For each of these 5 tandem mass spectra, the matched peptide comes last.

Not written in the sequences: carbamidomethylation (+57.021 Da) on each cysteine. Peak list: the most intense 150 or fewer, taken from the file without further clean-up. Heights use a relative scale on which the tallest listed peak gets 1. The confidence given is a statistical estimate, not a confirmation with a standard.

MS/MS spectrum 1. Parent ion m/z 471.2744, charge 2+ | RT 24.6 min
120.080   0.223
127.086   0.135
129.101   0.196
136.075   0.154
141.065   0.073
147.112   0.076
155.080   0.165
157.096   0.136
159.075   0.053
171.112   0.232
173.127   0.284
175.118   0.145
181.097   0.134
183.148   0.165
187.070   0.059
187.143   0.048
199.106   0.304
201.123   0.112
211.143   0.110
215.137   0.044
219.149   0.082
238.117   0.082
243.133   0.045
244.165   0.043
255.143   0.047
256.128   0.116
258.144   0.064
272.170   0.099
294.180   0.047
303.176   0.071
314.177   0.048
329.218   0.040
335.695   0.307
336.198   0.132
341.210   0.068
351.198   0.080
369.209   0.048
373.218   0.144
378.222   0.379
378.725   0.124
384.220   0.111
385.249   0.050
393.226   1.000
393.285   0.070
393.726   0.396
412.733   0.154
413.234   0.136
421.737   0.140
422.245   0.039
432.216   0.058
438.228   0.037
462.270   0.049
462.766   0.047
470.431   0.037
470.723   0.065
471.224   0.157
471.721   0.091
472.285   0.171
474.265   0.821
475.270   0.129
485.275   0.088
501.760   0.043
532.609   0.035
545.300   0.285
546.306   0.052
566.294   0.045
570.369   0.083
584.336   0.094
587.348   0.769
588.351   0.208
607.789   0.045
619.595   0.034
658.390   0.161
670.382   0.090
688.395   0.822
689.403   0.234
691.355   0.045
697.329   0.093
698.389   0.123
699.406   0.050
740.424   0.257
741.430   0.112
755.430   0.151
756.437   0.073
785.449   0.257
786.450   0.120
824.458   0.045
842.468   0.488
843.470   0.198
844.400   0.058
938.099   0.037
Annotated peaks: y7 2+ at 393.226; y6 at 688.395; y4 at 474.265; y5 at 587.348; y8 at 842.468; y7 2+ isotope at 393.726; y6-H2O 2+ at 335.695; int. PT at 199.106; y7 at 785.449; y6 isotope at 689.403; int. PT-CO at 171.112; y5 isotope at 588.351; y8 isotope at 843.470; a2 at 129.101; int. GP at 155.080; y8-H2O 2+ at 412.733; y1 at 175.118; y3 at 373.218; y8 2+ at 421.737; b2 at 157.096; y8-H2O 2+ isotope at 413.234; int. GP-CO at 127.086; int. PT-H2O at 181.097; y6-H2O 2+ isotope at 336.198; y4 isotope at 475.270; y7 isotope at 786.450; int. GPT at 256.128; y7-H2O 2+ at 384.220; y2 at 272.170; int. GPT-H2O at 238.117; precursor-H2O 2+ at 462.270; int. TL-CO at 187.143; int. GPTL at 369.209; y2-NH3 at 255.143; y5 2+ at 294.180; y8-H2O at 824.458; int. TL at 215.137
Rank 1: VGPTLTTPR, almost certain, 99%
Mods: none
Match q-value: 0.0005

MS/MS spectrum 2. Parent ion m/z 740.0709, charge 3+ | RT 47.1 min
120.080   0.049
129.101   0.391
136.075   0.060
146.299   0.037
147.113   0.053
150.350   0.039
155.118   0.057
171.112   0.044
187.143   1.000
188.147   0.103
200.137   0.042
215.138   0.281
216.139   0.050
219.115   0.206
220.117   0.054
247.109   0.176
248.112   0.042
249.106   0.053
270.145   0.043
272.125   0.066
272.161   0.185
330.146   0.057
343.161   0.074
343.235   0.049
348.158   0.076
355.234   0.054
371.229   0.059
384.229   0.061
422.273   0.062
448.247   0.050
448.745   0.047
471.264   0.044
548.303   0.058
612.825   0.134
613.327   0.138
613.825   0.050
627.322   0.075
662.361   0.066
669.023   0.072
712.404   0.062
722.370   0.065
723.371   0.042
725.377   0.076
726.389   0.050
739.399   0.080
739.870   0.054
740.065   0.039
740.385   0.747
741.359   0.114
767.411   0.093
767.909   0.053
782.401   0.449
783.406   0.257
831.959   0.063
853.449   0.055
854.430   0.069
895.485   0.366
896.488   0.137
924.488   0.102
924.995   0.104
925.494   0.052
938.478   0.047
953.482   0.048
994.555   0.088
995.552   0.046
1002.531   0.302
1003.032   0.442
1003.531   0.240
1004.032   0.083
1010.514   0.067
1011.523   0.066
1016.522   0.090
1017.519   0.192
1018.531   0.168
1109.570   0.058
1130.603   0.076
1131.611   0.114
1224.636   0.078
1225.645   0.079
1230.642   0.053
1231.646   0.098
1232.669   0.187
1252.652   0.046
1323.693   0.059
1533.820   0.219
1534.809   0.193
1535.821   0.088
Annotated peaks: a2 at 187.143; y7 at 782.401; y19 2+ isotope at 1003.032; y1-H2O at 129.101; y8 at 895.485; y19 2+ at 1002.531; b2 at 215.138; y7 isotope at 783.406; y19 2+ 2nd isotope at 1003.531; y14 at 1533.820; b3 at 272.161; b12 2+ isotope at 613.327; y8 isotope at 896.488; b12 2+ at 612.825; y17 2+ isotope at 924.995; a2 isotope at 188.147; y17 2+ at 924.488; y14 2+ at 767.411; y9 at 994.555; y19 2+ 3rd isotope at 1004.032; b12 isotope at 1225.645; b12 at 1224.636; y6 at 725.377; int. GVDA at 343.161; int. GVD at 272.125; b13 2+ at 662.361; y3 at 422.273; b4 at 371.229; b11 2+ at 548.303; y14 2+ isotope at 767.909; y1 at 147.113; y17 2+ 2nd isotope at 925.494; y8 2+ at 448.247; b2 isotope at 216.139; b12 2+ 2nd isotope at 613.825; imm. F at 120.080; a4 at 343.235; y8 2+ isotope at 448.745; y11 at 1252.652; y9 isotope at 995.552; int. LG at 171.112; int. AK at 200.137; precursor 3+ at 740.065
Rank 1: TLGVDAKPALEEVLGSSEFKK, almost certain, 99%
Mods: none
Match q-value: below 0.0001

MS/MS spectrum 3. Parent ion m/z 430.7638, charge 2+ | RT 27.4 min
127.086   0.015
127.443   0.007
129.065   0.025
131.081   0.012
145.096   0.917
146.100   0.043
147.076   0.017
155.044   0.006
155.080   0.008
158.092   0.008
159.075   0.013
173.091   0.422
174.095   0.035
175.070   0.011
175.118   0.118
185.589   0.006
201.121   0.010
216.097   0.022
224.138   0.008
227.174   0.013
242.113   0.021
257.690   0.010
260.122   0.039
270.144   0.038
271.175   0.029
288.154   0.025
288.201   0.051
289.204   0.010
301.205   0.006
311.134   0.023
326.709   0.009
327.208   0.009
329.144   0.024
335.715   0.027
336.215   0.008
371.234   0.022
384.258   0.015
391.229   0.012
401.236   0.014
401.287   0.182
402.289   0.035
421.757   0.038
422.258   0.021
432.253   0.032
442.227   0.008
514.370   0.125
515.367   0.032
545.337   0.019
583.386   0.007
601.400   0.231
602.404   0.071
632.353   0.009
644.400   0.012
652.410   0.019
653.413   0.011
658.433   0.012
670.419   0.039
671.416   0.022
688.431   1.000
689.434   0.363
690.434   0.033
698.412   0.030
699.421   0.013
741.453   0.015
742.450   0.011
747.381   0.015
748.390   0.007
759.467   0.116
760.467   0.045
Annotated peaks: y6 at 688.431; a2 at 145.096; b2 at 173.091; y6 isotope at 689.434; y5 at 601.400; y3 at 401.287; y4 at 514.370; y1 at 175.118; y7 at 759.467; y5 isotope at 602.404; y2 at 288.201; y7 isotope at 760.467; a2 isotope at 146.100; y6-H2O at 670.419; b3 at 260.122; int. SSI-H2O at 270.144; precursor-H2O 2+ at 421.757; b2 isotope at 174.095; y3 isotope at 402.289; y6 2nd isotope at 690.434; y2-NH3 at 271.175; y6-H2O 2+ at 335.715; int. SSI at 288.154; b4-H2O at 329.144; y7-H2O 2+ at 371.234; b3-H2O at 242.113; precursor-H2O 2+ isotope at 422.258; int. SS-CO at 147.076; y7-H2O at 741.453; y3-NH3 at 384.258; int. SSII at 401.236; int. AS at 159.075; int. II at 227.174; int. AS-CO at 131.081; int. SS at 175.070; y7-H2O isotope at 742.450; y2 isotope at 289.204; int. SI at 201.121; y4 2+ at 257.690; y6-H2O 2+ isotope at 336.215; b5-H2O at 442.227; b2-H2O at 155.080; y1-NH3 at 158.092; y5-H2O at 583.386; y5 2+ at 301.205
Rank 1: TASSIILR, almost certain, 99%
Mods: none
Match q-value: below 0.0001

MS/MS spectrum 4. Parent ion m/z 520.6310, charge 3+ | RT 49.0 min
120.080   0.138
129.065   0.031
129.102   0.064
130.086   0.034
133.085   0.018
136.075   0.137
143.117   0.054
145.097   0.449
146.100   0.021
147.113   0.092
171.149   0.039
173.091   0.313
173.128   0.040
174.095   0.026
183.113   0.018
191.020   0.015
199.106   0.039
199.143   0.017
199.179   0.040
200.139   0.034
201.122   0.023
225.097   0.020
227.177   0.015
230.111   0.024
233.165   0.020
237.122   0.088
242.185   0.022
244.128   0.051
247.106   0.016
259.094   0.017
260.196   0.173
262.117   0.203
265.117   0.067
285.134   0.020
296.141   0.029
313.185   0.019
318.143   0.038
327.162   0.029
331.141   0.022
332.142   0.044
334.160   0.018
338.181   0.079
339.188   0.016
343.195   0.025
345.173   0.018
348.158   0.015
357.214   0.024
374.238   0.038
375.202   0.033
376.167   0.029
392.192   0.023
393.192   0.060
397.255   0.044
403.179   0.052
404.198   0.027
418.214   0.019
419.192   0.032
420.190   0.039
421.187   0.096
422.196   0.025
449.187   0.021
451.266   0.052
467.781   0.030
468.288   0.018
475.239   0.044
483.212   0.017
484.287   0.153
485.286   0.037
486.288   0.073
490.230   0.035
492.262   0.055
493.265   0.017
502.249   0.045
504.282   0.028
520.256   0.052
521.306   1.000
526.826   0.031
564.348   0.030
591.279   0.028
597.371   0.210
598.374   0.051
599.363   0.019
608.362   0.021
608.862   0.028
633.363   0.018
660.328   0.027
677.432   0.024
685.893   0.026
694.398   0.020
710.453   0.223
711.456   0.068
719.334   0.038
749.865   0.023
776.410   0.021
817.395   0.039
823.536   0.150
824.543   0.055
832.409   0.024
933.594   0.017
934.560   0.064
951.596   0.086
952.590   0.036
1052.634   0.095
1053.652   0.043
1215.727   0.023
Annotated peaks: a2 at 145.097; b2 at 173.091; y6 at 710.453; y5 at 597.371; y2 at 260.196; y4 at 484.287; y7 at 823.536; imm. Y at 136.075; y9 at 1052.634; y1 at 147.113; int. TY-CO at 237.122; y8 at 951.596; int. ISH at 338.181; y6 isotope at 711.456; int. TY at 265.117; y8-NH3 at 934.560; y1-H2O at 129.102; y7 isotope at 824.543; int. IISH at 451.266; b3 at 244.128; y5 isotope at 598.374; y3 at 397.255; int. IS-CO at 173.128; int. LI-CO at 199.179; b7-H2O at 719.334; y4 isotope at 485.286; b5-H2O at 490.230; y1-NH3 at 130.086; y9 2+ at 526.826; b4-H2O at 327.162; b6-H2O at 591.279; y10 2+ isotope at 608.862; b2 isotope at 174.095; int. TQL at 343.195; b8-H2O at 832.409; int. TQ at 230.111; int. IS at 201.122; y2-H2O at 242.185; a2 isotope at 146.100; y10 2+ at 608.362; int. SH at 225.097; y12 2+ at 694.398; b4 at 345.173; int. IS-H2O at 183.113; y8-H2O at 933.594; int. ISH isotope at 339.188; int. TY-H2O at 247.106; int. LI at 227.177
Rank 1: TAATYTQLIISHLK, almost certain, 99%
Mods: none
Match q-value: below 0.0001

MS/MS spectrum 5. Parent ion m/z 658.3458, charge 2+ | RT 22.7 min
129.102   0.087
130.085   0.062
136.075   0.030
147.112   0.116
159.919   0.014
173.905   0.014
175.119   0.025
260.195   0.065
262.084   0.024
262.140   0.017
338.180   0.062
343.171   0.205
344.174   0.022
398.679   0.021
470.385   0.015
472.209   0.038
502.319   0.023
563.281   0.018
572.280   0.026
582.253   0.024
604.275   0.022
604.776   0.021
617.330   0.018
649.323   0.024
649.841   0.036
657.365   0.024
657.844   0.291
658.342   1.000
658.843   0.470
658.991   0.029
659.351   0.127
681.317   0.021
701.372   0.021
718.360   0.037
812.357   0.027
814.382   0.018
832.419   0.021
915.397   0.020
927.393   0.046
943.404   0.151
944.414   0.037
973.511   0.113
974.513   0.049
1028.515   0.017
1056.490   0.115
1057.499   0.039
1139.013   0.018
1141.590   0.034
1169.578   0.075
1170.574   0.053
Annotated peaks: precursor 2+ at 658.342; precursor 2+ isotope at 658.843; b3 at 343.171; b9 at 943.404; precursor 2+ 2nd isotope at 659.351; y1 at 147.112; b10 at 1056.490; y9 at 973.511; y1-H2O at 129.102; b11 at 1169.578; y2 at 260.195; y1-NH3 at 130.085; b11 isotope at 1170.574; y9 isotope at 974.513; b10 isotope at 1057.499; b9 2+ at 472.209; b9 isotope at 944.414; precursor-NH3 2+ at 649.841; y4 at 502.319; b3 isotope at 344.174; y6-NH3 at 701.372; b8-H2O 2+ at 398.679
Rank 1: RADPSASEELLK, highly likely, 90%
Mods: none
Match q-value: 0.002

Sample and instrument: Material from Caenorhabditis elegans was analysed. Sample conditions: material: embryos; treatment: heat stress (26 °C); extract: GFP-Trap immunoprecipitation. The enzyme used for digestion was trypsin. The instrument was Orbitrap Exploris 480, and the fragmentation method was HCD.